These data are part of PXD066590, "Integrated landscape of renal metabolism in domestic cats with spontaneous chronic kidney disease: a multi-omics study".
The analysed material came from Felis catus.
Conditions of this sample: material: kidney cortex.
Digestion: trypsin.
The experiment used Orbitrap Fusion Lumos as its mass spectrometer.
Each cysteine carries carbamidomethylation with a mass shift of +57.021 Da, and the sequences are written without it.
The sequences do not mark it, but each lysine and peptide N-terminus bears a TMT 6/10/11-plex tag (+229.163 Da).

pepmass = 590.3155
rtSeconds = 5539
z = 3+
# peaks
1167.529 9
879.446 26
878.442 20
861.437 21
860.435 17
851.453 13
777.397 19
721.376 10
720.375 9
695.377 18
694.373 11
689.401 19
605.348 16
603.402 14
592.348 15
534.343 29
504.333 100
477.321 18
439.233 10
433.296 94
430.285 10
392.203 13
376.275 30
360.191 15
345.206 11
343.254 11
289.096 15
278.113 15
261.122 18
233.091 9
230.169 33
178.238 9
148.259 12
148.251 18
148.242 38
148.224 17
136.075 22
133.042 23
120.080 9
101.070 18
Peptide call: IFDDGTCQVAGK
Estimated probability: 99%
Chemical formula: C71[13C]8H127N17[15N]2O24S
Monoisotopic mass: 1767.9231 Da
Intensity explained: 51%
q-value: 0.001
Taxon: Felis catus
Neutral mass: 1767.925 Da
Annotation: 101.070 immonium Q; 120.080 immonium F; 133.042 immonium C(cam); 230.169 intact tag; 289.096 internal-CQ; 343.254 b1; 376.275 y1; 433.296 y2; 504.333 y3; 603.402 y4; 605.348 b3; 720.375 b4; 777.397 b5; 860.435 b6-H2O; 878.442 b6